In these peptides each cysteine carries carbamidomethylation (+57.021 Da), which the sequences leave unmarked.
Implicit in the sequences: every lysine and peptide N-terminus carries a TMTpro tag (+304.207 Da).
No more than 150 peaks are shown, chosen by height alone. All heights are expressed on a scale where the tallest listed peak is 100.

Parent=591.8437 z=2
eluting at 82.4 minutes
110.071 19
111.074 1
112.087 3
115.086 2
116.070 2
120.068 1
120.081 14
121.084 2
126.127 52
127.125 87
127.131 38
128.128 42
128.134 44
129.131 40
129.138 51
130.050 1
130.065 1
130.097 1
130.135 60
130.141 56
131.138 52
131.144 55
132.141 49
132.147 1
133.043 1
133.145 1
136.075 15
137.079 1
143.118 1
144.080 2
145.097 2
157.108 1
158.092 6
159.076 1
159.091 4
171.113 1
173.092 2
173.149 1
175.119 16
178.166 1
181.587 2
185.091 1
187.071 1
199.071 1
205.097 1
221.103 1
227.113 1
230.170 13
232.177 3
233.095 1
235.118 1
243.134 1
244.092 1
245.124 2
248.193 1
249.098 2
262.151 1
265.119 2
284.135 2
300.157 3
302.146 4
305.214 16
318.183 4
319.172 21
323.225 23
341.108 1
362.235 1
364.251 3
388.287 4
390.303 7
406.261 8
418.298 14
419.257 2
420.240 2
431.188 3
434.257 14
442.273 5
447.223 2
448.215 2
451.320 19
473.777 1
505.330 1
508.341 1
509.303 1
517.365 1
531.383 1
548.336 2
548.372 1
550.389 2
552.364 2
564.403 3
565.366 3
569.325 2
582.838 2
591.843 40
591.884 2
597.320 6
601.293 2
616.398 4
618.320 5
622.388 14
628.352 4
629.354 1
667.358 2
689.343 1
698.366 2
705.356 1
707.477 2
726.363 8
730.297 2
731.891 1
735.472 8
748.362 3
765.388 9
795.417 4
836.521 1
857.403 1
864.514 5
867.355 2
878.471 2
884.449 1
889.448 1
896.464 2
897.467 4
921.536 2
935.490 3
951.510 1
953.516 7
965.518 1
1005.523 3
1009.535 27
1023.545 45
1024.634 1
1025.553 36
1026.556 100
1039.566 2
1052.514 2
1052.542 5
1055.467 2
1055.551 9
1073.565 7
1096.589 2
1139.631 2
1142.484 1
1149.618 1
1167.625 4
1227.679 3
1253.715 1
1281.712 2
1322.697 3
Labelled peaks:
175.119: y1
262.151: y2
319.172: y3
448.215: y4
618.320: y6
765.388: y7
418.298: b1
565.366: b2
622.388: b3
735.472: b4
864.514: b5
921.536: b6
157.108: y1-H2O
158.092: y1-NH3
245.124: y2-NH3
302.146: y3-NH3
431.188: y4-NH3
601.293: y6-NH3
748.362: y7-NH3
390.303: a1
707.477: a4
836.521: a5
582.838: prec-H2O++
591.843: prec++
300.157: int(GLE)
318.183: int(FGL)
447.223: int(FGLE)
112.087: immonium R-NH3
120.081: immonium F
305.214: tag ion
126.127: reporter
127.125: reporter
127.131: reporter
128.128: reporter
128.134: reporter
129.131: reporter
129.138: reporter
130.135: reporter
130.141: reporter
131.138: reporter
131.144: reporter
132.141: reporter
132.147: reporter
133.145: reporter
121.084: immonium F M+1
Candidate peptides:
  IFGLEGSR [99%]
Mods: only the fixed ones
Theoretical neutral mass: 1181.6729 Da
Error: -0.1 ppm
Share of listed intensity explained: 62%
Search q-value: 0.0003
Taxon: Mus musculus

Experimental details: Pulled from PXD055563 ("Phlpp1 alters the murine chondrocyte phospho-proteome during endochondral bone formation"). Taxon: Mus musculus. Recorded for this sample: material: chondrocytes; extract: total protein (unenriched); fraction: 01. Enzymatic digestion was performed using trypsin. Instrument | Orbitrap Fusion Lumos.